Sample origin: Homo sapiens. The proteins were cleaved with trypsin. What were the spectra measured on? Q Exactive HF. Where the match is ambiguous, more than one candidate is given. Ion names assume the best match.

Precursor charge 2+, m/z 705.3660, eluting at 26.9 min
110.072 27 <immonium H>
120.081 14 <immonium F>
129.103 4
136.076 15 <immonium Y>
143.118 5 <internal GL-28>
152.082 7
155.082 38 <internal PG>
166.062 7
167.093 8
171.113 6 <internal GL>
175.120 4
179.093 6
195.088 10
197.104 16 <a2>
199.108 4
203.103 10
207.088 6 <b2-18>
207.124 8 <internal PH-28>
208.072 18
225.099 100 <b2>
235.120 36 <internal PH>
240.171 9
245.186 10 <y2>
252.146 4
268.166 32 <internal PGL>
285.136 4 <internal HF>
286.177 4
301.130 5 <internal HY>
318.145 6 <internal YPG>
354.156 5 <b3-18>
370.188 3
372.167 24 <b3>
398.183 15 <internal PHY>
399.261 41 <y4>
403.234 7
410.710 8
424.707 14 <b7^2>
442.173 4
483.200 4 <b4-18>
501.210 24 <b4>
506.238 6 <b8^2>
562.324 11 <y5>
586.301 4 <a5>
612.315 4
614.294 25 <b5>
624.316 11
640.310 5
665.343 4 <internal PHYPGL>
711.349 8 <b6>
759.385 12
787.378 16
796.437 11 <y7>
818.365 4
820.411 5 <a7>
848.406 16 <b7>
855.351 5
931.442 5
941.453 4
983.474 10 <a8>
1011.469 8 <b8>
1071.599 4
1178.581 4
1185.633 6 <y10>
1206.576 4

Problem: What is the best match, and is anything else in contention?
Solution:
1. SHFELPHYPGLL | 99%

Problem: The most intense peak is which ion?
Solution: m/z 225.099 is identified as b2, representing the first 2 residues (SH), charge 1+.

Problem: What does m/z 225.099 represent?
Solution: Identity of m/z 225.099: b2 - the first 2 residues (SH), charge 1+.

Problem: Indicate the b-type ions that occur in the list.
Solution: b2, b3, b4, b5, b6, b7 and b8.